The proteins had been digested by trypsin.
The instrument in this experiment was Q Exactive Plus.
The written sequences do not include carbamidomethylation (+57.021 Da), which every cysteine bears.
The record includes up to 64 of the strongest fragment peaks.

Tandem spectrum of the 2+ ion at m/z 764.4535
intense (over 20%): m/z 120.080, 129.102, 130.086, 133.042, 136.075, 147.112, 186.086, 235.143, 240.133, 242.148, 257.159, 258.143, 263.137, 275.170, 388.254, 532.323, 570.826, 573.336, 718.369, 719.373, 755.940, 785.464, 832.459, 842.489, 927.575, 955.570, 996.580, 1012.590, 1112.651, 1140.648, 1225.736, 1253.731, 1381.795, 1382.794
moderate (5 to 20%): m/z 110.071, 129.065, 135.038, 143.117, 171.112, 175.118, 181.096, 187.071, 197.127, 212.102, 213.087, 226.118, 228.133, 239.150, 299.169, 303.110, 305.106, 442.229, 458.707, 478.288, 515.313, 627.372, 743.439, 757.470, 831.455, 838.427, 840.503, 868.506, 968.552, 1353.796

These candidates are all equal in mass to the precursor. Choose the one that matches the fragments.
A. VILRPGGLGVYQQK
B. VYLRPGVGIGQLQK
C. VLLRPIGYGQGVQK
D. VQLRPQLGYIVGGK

VYLRPGVGIGQLQK, choice B. Count the b and y ions that match: 5 for A, 18 for B, 5 for C and 3 for D.

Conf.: 99%
Identified fragments: y(1)-H2O (129.10), immonium Y (136.08), b(11) (1140.65), y(1) (147.11), y(2)-NH3 (258.14), a(12) (1225.74), b(4) (532.32), b(12) (1253.73), a(2) (235.14), y(2)-H2O (257.16), b(2) (263.14), y(2) (275.17), y(1)-NH3 (130.09), precursor-NH3^2 (755.94), b(9) (955.57), y(10) (996.58), b(10) (1012.59), y(3) (388.25), a(9) (927.58), a(11) (1112.65), b(8) (842.49), int GQ (186.09), int QL (242.15), b(13) iso1 (1382.79), b(13) (1381.80), y(5) (573.34), b(7) (785.46), b(11)^2 (570.83), a(13) (1353.80), y(7) (743.44), int IGQ (299.17), b(9)^2 (478.29), a(7) (757.47), int GIG (228.13), int GI-CO (143.12), int GI (171.11), b(12)^2 (627.37)